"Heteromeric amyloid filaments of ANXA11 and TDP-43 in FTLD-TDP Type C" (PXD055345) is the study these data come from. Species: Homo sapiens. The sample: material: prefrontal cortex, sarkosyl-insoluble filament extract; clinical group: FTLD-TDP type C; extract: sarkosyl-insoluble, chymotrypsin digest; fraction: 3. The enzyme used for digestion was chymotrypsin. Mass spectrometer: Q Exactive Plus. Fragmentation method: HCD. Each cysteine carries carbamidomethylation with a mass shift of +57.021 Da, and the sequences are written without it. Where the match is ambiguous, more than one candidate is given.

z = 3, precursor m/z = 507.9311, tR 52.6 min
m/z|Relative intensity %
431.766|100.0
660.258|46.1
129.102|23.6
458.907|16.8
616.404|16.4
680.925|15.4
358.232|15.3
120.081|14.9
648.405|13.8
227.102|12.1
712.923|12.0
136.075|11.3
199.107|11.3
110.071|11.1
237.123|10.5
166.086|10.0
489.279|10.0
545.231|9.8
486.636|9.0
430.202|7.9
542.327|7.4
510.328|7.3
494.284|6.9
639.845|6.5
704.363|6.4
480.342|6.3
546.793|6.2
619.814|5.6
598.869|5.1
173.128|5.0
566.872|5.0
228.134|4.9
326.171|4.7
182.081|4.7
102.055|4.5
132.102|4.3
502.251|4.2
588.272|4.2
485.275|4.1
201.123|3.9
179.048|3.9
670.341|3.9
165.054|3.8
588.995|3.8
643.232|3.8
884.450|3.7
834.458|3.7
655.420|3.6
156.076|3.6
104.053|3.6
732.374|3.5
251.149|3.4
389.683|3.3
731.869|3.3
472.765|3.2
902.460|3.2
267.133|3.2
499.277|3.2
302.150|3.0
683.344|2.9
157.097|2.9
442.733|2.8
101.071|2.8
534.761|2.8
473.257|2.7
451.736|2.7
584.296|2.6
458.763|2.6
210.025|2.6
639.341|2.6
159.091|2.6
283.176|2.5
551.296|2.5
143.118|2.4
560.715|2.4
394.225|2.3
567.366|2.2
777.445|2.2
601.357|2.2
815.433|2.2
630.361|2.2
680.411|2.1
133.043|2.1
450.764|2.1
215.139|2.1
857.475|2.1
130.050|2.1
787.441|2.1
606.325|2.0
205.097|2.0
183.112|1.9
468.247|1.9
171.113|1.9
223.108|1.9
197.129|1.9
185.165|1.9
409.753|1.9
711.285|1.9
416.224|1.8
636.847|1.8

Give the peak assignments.
* 166.086 = y1
* 267.133 = y2
* 431.766 = y7++
* 489.279 = y8++
* 546.793 = y9++
* 683.344 = y12++
* 430.202 = b4
* 545.231 = b5
* 660.258 = b6
* 643.232 = b6-NH3
* 534.761 = b9-NH3++
* 584.296 = b10-NH3++
* 619.814 = b11-NH3++
* 670.341 = b12-NH3++
* 502.251 = precursor-NH3+++
* 120.081 = immonium F

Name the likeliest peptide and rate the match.
  RASDDDLRRVATF: 99%

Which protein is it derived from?
Myotubularin (MTM1, Q13496), residues 207 to 219.

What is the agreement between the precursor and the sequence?
The m/z calculates to 507.9305, so the error is +1.3 ppm.

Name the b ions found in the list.
b4, b5 and b6.

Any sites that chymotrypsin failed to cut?
1 altogether: after L7.